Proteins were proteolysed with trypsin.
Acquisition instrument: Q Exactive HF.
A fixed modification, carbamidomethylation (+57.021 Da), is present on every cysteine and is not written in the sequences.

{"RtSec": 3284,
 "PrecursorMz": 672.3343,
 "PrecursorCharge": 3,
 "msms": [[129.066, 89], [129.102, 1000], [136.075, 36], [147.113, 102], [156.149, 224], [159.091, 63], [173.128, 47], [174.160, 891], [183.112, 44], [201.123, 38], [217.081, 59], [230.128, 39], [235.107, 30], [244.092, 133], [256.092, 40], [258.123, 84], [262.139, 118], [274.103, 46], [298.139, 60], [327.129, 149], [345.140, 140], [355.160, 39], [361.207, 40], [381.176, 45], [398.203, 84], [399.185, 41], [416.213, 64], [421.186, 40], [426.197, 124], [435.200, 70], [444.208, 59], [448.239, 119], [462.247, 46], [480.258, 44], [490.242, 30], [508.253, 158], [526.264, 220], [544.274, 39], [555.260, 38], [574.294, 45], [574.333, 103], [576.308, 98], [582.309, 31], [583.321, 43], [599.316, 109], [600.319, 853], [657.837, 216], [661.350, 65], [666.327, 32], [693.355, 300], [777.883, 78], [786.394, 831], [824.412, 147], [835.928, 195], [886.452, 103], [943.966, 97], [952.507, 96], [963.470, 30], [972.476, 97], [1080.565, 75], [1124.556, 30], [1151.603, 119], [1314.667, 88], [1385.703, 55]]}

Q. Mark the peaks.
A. 147.113 y1+; 262.139 y2+; 361.207 y3+; 448.239 y4+; 661.350 y6+; 824.412 y7+; 952.507 y8+; 1080.565 y9+; 1151.603 y10+; 576.308 y10++; 1314.667 y11+; 657.837 y11++; 1385.703 y12+; 693.355 y12++; 786.394 y13++; 835.928 y14++; 886.452 y15++; 943.966 y16++; 972.476 y17++; 129.066 b2+; 244.092 b3+; 345.140 b4+; 444.208 b5+; 129.102 y1-H2O+; 777.883 y13-NH3++; 963.470 y17-H2O++; 327.129 b4-H2O+; 426.197 b5-H2O+; 416.213 a5+; 666.327 p-H2O+++; 173.128 int(TV-CO); 183.112 int(TV-H2O); 201.123 int(TV); 217.081 int(DT); 230.128 int(WA-CO); 235.107 int(AY); 256.092 int(GDT-H2O); 258.123 int(WA); 274.103 int(GDT); 421.186 int(WAY); 136.075 Y immonium; 159.091 W immonium

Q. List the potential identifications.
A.
1) AGDTVWAYAQKYNVSVDK [0.99]

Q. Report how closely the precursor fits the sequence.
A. We calculate m/z 672.3338, so the error is +0.7 ppm.

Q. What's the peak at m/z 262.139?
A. What appears at m/z 262.139 is y2+, namely the last 2 residues (DK), charge 1+.

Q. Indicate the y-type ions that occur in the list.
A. y1, y2, y3, y4, y6, y7, y8, y9, y10, y11, y12, y13, y14, y15, y16 and y17.

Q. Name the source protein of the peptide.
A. Gamma-D-glutamyl-meso-diaminopimelate peptidase (LPJSA22_03060, A0A1E3KWC1, Lactiplantibacillus plantarum), residues 35 to 52.